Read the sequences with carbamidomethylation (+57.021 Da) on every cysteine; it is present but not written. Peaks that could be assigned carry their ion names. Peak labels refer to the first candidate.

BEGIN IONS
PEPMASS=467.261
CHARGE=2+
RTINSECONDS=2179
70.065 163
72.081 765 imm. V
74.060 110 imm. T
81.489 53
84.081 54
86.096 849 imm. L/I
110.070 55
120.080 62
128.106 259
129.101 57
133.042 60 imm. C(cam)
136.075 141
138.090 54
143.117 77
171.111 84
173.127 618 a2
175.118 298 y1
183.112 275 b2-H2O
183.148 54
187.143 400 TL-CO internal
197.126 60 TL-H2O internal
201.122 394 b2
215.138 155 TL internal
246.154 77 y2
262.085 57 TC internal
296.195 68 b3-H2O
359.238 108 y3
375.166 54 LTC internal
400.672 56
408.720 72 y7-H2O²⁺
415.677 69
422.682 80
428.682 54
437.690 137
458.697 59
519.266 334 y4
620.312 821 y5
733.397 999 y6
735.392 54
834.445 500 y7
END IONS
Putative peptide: VTLTCLAR [secure, 99%]
Explained intensity: 81%
Neutral mass: 932.507 Da
Order not fixed by the main ion series: none

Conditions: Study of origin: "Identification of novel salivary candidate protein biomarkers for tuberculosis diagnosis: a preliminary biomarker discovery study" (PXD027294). In terms of species, the sample is from Homo sapiens. Recorded for this sample: material: saliva. Digestion was done with trypsin. Fragmentation: HCD; instrument: Q Exactive.